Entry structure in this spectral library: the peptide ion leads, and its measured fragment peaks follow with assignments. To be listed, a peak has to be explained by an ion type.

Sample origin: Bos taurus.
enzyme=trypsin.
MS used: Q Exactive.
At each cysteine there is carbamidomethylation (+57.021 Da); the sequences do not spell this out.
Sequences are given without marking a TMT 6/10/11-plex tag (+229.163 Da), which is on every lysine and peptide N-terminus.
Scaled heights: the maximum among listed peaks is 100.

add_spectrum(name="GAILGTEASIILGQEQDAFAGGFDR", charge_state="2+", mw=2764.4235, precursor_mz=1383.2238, ms2=[
    (120.081,17,"imm(F)"),
    (175.119,87,"y1"),
    (230.170,61,"whole tag"),
    (287.191,22,"b1"),
    (330.235,28,"a2"),
    (358.228,97,"b2"),
    (443.319,38,"a3"),
    (471.311,98,"b3"),
    (551.255,16,"y5"),
    (584.397,58,"b4"),
    (622.294,18,"y6"),
    (641.417,22,"b5"),
    (742.464,21,"b6"),
    (840.398,100,"y8"),
    (871.507,33,"b7"),
    (942.539,28,"b8"),
    (1029.580,38,"b9"),
    (1083.485,16,"y10"),
    (1124.641,19,"b10-H2O"),
    (1142.662,21,"b10"),
    (1255.753,25,"b11"),
    (1374.197,18,"precursor-H2O 2+"),
    (1397.603,38,"y13"),
    (1510.683,28,"y14"),
    (1623.763,24,"y15")
])
Confidence in the match: confident